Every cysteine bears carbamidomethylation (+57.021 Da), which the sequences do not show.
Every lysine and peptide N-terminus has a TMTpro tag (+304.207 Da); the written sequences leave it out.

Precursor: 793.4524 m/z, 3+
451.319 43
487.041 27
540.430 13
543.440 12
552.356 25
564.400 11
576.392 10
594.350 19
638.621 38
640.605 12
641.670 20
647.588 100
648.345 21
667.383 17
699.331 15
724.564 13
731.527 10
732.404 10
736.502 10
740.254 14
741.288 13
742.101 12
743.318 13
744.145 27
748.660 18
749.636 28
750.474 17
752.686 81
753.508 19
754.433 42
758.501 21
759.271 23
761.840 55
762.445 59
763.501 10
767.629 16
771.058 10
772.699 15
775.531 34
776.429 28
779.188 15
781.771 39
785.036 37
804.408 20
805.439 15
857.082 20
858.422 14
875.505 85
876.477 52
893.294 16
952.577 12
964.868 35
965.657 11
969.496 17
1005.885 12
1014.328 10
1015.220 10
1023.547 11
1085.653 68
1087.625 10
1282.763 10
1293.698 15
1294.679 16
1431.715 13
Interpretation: TSTPLAPLPVQSQSDTK, probability 98%
Molecular formula: C92[13C]14H178N22[15N]4O34; Calculated monoisotopic mass: 2377.3350 Da; Precursor mass error: +0.2 ppm; Matched intensity: 21%; Backbone bonds with an ion: 8 of 16; Source protein: [F-actin]-monooxygenase MICAL3 (MICAL3, Q7RTP6); Residues: 1289-1305; Precursor neutral mass: 2377.335 Da; Order not fixed by the main ion series: T1-T3, P4-A6, P7-L8, P9-Q11, S12-Q13
Fragment matches: 451.319 y1; 552.356 y2; 667.383 y3; 754.433 y4; 969.496 y6; 1293.698 y9; 594.350 b3; 875.505 b6; 1085.653 b8

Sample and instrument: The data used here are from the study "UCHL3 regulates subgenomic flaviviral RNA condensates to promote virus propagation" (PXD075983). Derived from Homo sapiens. Conditions of this sample: strain: HEK293; material: streptavidin pulldown of cell lysate; extract: biotinylated proteins (BASU proximity labelling, streptavidin enrichment); mixed conditions: ZIKV sfRNA-BoxB or control RNA motif, Zika virus or mock infection. Cleavage enzyme: trypsin. The spectra come from Q Exactive HF, and fragmentation was by CID.